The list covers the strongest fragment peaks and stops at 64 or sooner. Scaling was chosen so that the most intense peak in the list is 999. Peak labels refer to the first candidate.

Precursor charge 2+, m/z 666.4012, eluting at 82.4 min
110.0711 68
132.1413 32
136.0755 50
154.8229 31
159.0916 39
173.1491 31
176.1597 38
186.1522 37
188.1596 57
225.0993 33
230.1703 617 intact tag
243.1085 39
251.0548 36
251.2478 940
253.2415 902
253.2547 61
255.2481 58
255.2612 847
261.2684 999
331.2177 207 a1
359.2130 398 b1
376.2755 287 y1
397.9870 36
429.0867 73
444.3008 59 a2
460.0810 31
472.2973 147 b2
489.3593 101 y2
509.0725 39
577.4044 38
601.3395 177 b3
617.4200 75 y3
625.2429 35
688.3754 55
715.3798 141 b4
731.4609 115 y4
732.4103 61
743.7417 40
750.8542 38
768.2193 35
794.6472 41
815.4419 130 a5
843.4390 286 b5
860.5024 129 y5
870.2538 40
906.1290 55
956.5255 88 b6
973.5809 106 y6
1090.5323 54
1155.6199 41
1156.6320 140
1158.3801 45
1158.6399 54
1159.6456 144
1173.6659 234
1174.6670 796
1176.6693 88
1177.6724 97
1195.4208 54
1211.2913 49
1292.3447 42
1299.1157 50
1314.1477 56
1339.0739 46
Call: (tmt)-EIENQIK(tmt)
Confidence in the match: 98%
Chemical formula: C53[13C]8H104N12[15N]2O18; Calculated mass: 1330.7862 Da; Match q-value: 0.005

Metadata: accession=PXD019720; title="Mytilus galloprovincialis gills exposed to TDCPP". The sample analysed here came from Mytilus galloprovincialis. The sample: run type: fraction series; material: gills; mixed conditions: control, solvent control (acetone) and TDCPP 10 µg/L at 7 and 28 days; extract: high pH reversed-phase peptide fraction; fraction: fraction 3. Protease: trypsin. Instrument of acquisition: LTQ Orbitrap Elite.